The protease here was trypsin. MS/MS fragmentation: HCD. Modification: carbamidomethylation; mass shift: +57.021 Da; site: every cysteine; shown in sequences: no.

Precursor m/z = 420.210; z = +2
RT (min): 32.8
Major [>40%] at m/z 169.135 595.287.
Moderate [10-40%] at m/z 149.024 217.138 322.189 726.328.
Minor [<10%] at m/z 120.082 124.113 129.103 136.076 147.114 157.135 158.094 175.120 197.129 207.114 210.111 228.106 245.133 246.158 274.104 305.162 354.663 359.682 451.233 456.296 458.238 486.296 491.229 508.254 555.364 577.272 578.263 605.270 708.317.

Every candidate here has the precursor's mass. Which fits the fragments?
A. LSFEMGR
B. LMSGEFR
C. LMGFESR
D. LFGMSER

B, peptide LMSGEFR. b and y ions that find a matching peak: 2 for A, 7 for B, 5 for C and 2 for D.

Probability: 99%
Marked peaks: y5 at 595.287 | a2 at 217.138 | y6 at 726.328 | y2 at 322.189 | y4 at 508.254 | y6-H2O at 708.317 | b2 at 245.133 | y1 at 175.120 | y2-NH3 at 305.162 | immonium F at 120.082 | y5-NH3 at 578.263 | SGE internal at 274.104 | y5-H2O at 577.272 | y1-NH3 at 158.094 | y6-H2O^2 at 354.663 | y3 at 451.233 | y4-NH3 at 491.229